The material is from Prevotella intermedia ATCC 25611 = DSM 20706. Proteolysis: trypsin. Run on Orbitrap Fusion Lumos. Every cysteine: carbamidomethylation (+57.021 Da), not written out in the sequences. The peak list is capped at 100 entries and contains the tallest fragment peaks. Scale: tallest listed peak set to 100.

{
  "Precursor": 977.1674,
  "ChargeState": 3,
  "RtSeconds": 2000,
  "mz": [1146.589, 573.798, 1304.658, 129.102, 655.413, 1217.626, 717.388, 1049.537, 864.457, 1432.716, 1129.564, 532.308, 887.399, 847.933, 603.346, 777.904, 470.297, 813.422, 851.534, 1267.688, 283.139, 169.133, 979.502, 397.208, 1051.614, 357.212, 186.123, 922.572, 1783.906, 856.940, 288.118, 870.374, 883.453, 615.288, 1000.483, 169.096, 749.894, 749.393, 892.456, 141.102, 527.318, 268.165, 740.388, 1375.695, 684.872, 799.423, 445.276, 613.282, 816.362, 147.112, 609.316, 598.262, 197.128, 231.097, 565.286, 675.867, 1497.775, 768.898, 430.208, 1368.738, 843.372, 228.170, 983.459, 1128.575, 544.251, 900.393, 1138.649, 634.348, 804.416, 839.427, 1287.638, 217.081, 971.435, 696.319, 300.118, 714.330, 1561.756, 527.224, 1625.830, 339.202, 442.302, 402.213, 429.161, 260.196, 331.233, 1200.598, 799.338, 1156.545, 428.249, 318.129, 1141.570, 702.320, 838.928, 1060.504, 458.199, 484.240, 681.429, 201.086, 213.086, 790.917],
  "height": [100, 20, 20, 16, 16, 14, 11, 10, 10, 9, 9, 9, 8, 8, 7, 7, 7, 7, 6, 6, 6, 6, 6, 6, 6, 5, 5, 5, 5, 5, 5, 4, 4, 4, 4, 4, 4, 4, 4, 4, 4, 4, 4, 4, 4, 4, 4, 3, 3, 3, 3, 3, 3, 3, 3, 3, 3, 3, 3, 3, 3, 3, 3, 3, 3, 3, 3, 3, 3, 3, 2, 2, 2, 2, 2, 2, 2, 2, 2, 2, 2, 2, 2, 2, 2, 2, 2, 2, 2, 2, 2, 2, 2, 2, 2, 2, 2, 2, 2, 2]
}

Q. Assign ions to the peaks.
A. 147.112 [y1 +K], 260.196 [y2 +I], 331.233 [y3 +A], 445.276 [y4 +N], 532.308 [y5 +S], 603.346 [y6 +A], 717.388 [y7 +N], 864.457 [y8 +F], 1049.537 [y10 +AN], 1146.589 [y11 +P], 573.798 [y11^2], 1217.626 [y12 +A], 609.316 [y12^2], 1304.658 [y13 +S], 1375.695 [y14 +A], 1432.716 [y15 +G], 1561.756 [y16 +E], 228.170 [b2 +KV], 357.212 [b3 +E], 470.297 [b4 +L], 527.318 [b5 +G], 655.413 [b6 +K], 851.534 [b8 +PV], 922.572 [b9 +A], 1051.614 [b10 +E], 1138.649 [b11 +S], 1267.688 [b12 +E], 634.348 [b12^2], 1368.738 [b13 +T], 684.872 [b13^2], 1497.775 [b14 +E], 749.393 [b14^2], 777.904 [b15^2 +G], 1625.830 [b16 +A], 813.422 [b16^2], 856.940 [b17^2 +S], 1783.906 [b18 +A], 892.456 [b18^2], 129.102 [y1-H2O], 428.249 [y4-NH3], 1128.575 [y11-H2O], 1129.564 [y11-NH3], 565.286 [y11-NH3^2], 1200.598 [y12-NH3], 1287.638 [y13-NH3], 339.202 [b3-H2O], 675.867 [b13-H2O^2], 740.388 [b14-H2O^2], 768.898 [b15-H2O^2], 804.416 [b16-H2O^2], 847.933 [b17-H2O^2], 883.453 [b18-H2O^2], 442.302 [a4], 141.102 [internal AP-CO], 169.096 [internal AP], 169.133 [internal PV-CO], 186.123 [internal GK], 197.128 [internal PV], 201.086 [internal AE], 213.086 [internal ET-H2O], 217.081 [internal ES], 231.097 [internal ET], 268.165 [internal PVA], 283.139 [internal PAN], 288.118 [internal AES], 300.118 [internal SET-H2O], 318.129 [internal SET], 397.208 [internal PVAE], 430.208 [internal PANF], 484.240 [internal PVAES], 544.251 [internal PANFN], 613.282 [internal PVAESE], 615.288 [internal PANFNA], 749.894 [b14^2 13C]

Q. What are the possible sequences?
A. KVELGKPVAESETEGASAPANFNASNAIK
Confidence: almost certain, 99%